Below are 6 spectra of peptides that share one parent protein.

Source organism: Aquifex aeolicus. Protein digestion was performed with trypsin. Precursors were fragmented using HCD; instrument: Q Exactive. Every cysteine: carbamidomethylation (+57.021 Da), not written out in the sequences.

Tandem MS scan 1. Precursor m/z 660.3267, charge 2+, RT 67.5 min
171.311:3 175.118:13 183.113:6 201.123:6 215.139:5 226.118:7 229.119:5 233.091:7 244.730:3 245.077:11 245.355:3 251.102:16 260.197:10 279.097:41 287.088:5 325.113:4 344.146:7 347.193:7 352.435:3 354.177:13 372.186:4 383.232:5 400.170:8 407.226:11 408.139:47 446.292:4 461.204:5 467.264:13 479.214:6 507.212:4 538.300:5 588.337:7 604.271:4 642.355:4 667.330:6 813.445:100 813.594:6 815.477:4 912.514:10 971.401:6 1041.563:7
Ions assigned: 347.193 is y3+ +AEK; 588.337 is y5+ +QI; 813.445 is y7+ +PQ; 407.226 is y7++; 912.514 is y8+ +V; 1041.563 is y9+ +E; 279.097 is b2+ +YD; 408.139 is b3+ +E; 507.212 is b4+ +V; 251.102 is a2+; 479.214 is a4+; 201.123 is int. EV-CO; 226.118 is int. PQ; 229.119 is int. EV; 245.077 is int. DE; 344.146 is int. DEV; 354.177 is int. PQQ; 467.264 is int. PQQI; 538.300 is int. PQQIA
Proposed peptides:
* YDEVPQQIAEK - confident, 99%

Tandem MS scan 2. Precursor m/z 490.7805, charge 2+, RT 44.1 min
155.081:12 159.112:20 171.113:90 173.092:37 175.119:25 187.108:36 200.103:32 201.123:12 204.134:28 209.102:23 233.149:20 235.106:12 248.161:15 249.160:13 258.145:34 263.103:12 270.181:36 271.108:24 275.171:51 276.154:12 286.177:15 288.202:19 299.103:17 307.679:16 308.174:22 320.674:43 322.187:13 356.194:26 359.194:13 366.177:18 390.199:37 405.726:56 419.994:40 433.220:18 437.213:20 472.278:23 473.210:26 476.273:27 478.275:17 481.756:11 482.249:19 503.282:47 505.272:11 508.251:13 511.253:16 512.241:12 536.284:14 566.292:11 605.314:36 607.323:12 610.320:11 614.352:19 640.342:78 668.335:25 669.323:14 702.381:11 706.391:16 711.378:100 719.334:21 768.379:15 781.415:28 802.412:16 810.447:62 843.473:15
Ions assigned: 204.134 is y2+ +GK; 275.171 is y3+ +A; 390.199 is y4+ +D; 503.282 is y5+ +I; 640.342 is y6+ +H; 320.674 is y6++; 711.378 is y7+ +A; 356.194 is y7++; 810.447 is y8+ +V; 405.726 is y8++; 171.113 is b2+ +GI; 270.181 is b3+ +V; 478.275 is b5+ +AH; 706.391 is b7+ +ID; 187.108 is y2-NH3+; 258.145 is y3-NH3+; 209.102 is int. AH; 308.174 is int. VAH; 322.187 is int. AHI; 366.177 is int. HID; 437.213 is int. AHID
Proposed peptides:
* GIVAHIDAGK - confident, 99%

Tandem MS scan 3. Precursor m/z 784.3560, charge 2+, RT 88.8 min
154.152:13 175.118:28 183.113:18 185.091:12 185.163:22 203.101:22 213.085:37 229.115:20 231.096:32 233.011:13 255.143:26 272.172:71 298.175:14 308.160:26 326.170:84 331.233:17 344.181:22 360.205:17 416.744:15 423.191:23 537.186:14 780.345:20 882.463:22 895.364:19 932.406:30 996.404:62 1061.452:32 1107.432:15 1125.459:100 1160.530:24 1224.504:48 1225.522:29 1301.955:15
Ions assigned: 423.191 is y3+ +M(ox)EK; 780.345 is y6+ +DEL; 895.364 is y7+ +D; 996.404 is y8+ +T; 1125.459 is y9+ +E; 231.096 is b2+ +ET; 344.181 is b3+ +I; 1107.432 is y9-H2O+; 1160.530 is y10-CH4SO+; 213.085 is b2-H2O+; 326.170 is b3-H2O+; 203.101 is a2+; 229.115 is int. VE
Proposed peptides:
* ETIVETDDELM(ox)EK - confident, 99%

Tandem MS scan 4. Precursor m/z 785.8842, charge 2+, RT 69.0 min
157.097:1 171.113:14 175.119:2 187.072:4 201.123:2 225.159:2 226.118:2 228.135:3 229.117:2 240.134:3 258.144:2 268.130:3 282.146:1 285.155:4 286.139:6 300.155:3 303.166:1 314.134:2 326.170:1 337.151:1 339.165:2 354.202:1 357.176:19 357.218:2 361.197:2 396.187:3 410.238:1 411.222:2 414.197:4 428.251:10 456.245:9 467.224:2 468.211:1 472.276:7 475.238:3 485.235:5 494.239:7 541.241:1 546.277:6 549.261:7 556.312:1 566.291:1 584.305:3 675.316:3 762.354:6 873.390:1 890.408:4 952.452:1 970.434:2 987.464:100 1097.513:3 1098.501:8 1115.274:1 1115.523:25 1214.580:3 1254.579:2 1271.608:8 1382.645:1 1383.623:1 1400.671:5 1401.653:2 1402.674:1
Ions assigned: 175.119 is y1+ +R; 361.197 is y2+ +W; 475.238 is y3+ +N; 546.277 is y4+ +A; 675.316 is y5+ +E; 762.354 is y6+ +S; 890.408 is y7+ +Q; 987.464 is y8+ +P; 494.239 is y8++; 1115.523 is y9+ +Q; 1214.580 is y10+ +V; 1271.608 is y11+ +G; 1400.671 is y12+ +E; 171.113 is b2+ +AV; 300.155 is b3+ +E; 357.176 is b4+ +G; 456.245 is b5+ +V; 584.305 is b6+ +Q; 873.390 is y7-NH3+; 970.434 is y8-NH3+; 485.235 is y8-H2O++; 1097.513 is y9-H2O+; 1098.501 is y9-NH3+; 549.261 is y9-H2O++; 1254.579 is y11-NH3+; 1382.645 is y12-H2O+; 1383.623 is y12-NH3+; 282.146 is b3-H2O+; 339.165 is b4-H2O+; 566.291 is b6-H2O+; 428.251 is a5+; 556.312 is a6+; 157.097 is int. GV; 187.072 is int. EG; 201.123 is int. VE-CO; 226.118 is int. QP; 228.135 is int. VQ; 229.117 is int. VE; 268.130 is int. VEG-H2O; 285.155 is int. GVQ; 286.139 is int. VEG; 414.197 is int. EGVQ
Proposed peptides:
* AVEGVQPQSEANWR - confident, 99%

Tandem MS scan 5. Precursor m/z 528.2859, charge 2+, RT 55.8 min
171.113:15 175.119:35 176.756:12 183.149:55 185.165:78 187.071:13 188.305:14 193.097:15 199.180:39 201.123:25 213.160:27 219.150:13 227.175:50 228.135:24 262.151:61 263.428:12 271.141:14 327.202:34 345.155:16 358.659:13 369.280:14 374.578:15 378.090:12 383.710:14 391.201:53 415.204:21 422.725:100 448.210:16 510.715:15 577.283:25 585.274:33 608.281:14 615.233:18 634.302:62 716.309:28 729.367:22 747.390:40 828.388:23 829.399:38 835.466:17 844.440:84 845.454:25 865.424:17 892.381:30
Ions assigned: 175.119 is y1+ +R; 262.151 is y2+ +S; 448.210 is y4+ +AN(deam); 585.274 is y5+ +H; 716.309 is y6+ +M; 358.659 is y6++; 829.399 is y7+ +L; 415.204 is y7++; 227.175 is b2+ +LL; 199.180 is a2+
Proposed peptides:
* LLLMHAN(deam)SR - confident, 98%

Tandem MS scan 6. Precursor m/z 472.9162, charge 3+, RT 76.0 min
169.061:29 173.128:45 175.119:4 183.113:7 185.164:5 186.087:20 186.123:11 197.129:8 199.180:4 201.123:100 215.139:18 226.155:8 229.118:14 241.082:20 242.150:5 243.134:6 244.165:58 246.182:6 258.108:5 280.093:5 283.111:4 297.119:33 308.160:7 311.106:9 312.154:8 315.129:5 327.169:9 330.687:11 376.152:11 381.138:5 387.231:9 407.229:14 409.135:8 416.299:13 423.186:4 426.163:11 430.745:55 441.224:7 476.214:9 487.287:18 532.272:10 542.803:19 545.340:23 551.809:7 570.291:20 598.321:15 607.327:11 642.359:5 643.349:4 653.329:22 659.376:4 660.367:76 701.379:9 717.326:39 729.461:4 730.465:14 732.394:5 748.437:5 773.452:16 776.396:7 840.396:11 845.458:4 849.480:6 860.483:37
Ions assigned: 416.299 is y3+ +LRK; 545.340 is y4+ +E; 660.367 is y5+ +D; 330.687 is y5++; 773.452 is y6+ +I; 387.231 is y6++; 860.483 is y7+ +S; 430.745 is y7++; 487.287 is y8++ +I; 551.809 is y9++ +E; 315.129 is b3+ +EGQ; 642.359 is y5-H2O+; 542.803 is y9-H2O++; 607.327 is y10-NH3++; 169.061 is b2-H2O+; 297.119 is b3-H2O+; 426.163 is b4-H2O+
Proposed peptides:
* EGQEISIDELRK - confident, 99%

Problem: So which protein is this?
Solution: Elongation factor G (fusA, O66428).

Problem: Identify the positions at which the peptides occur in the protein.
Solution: GIVAHIDAGK (14-23), AVEGVQPQSEANWR (112-125), ETIVETDDELMEK (221-233), EGQEISIDELRK (236-247), LLLMHANSR (359-367), YDEVPQQIAEK (678-688).

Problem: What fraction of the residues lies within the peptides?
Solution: The coverage comes to 69 of 699 residues, or 10%.